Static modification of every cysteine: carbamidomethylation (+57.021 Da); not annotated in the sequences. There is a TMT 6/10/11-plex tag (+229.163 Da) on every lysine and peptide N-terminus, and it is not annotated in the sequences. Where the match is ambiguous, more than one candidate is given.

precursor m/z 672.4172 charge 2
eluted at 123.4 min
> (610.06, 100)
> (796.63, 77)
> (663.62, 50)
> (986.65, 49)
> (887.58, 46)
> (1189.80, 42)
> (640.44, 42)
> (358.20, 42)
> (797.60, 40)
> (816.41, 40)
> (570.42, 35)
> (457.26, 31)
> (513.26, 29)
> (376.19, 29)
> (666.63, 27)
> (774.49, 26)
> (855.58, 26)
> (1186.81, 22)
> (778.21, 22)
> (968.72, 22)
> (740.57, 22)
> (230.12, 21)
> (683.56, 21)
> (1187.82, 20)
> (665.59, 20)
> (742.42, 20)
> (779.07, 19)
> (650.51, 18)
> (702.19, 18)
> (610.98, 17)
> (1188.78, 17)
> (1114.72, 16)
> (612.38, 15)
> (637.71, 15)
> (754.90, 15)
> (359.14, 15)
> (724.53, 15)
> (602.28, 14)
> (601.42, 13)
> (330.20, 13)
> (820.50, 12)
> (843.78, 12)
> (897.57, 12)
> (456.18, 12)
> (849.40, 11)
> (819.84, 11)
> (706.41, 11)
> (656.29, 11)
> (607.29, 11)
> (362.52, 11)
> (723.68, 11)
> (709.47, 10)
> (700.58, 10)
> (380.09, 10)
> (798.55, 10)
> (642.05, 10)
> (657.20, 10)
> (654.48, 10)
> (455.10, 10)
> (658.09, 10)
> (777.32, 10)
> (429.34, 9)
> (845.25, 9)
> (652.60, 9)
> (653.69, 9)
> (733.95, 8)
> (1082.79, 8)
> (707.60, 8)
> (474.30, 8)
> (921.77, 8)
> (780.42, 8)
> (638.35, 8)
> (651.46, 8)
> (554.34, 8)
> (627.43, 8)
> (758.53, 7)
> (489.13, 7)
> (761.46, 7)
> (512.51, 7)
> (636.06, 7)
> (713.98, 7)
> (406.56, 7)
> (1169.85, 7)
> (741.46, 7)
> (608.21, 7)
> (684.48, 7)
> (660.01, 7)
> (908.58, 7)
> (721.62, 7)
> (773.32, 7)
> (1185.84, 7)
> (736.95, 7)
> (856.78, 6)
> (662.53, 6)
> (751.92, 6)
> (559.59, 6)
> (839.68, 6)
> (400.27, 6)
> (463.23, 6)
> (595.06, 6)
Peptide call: QVLTALLNSR
Match probability: 99%
Could also be: none found
Modifications: only the fixed ones | Elemental formula: C56[13C]4H107N16[15N]O17 | Monoisotopic mass: 1342.8135 Da | Error: +4.7 ppm | Protein: Histone-lysine N-methyltransferase 2A (KMT2A, Q03164) | Precursor neutral mass: 1342.820 Da | Order taken from the database: T4-A5
Fragment ions:
m/z 376.19: y3
m/z 602.28: y5
m/z 774.49: y7
m/z 887.58: y8
m/z 986.65: y9
m/z 358.20: b1
m/z 457.26: b2
m/z 570.42: b3
m/z 742.42: b5
m/z 855.58: b6
m/z 968.72: b7
m/z 1082.79: b8
m/z 1169.85: b9
m/z 654.48: b4-NH3
m/z 724.53: b5-H2O
m/z 330.20: a1
m/z 429.34: a2
m/z 663.62: prec-H2O^2
m/z 359.14: b1+i

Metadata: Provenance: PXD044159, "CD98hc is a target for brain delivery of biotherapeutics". Species of origin: Homo sapiens. The protease here was trypsin. Spectra were acquired by CID fragmentation; the instrument was Orbitrap Fusion. MS2 resolution: low (0.5 m/z tolerance).